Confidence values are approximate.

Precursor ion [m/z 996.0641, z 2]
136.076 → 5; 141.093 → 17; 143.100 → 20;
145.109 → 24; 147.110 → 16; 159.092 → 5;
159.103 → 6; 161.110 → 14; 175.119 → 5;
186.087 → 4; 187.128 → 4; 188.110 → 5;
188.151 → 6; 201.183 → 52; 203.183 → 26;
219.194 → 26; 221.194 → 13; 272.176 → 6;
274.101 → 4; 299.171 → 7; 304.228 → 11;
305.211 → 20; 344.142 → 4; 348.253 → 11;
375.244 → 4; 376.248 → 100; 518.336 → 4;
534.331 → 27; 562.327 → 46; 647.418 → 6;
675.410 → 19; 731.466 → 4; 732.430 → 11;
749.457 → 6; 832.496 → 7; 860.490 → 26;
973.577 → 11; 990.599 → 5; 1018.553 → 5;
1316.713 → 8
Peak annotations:
  159.092 immonium W
  186.087 int. GQ
  274.101 int. SEG
  299.171 int. IGQ
  305.211 whole tag
  348.253 a1
  376.248 b1
  534.331 a2
  562.327 b2
  647.418 a3
  675.410 b3
  731.466 int. GQLK[+304.2054]
  732.430 b4
  832.496 a5
  860.490 b5
  973.577 b6
  1018.553 y6
  1316.713 y9
Leading candidate: [+304.2054]-AWIGQLK[+304.2054]SEGFF (confident, 99%)
Mods: an iTRAQ 8-plex tag on the N-terminus and an iTRAQ 8-plex tag on K7
Elemental formula: C81[13C]14H143N21[15N]2O23
Calculated monoisotopic mass: 1990.1138 Da
Error: -0.1 ppm
Protein: Flavodoxin-like domain-containing protein (PTTT1_LOCUS35102, A0A8J9X989)
Position in protein: 196-207

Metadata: The sample analysed here came from Phaeodactylum tricornutum. Digested with trypsin. Instrument: LTQ Orbitrap Velos.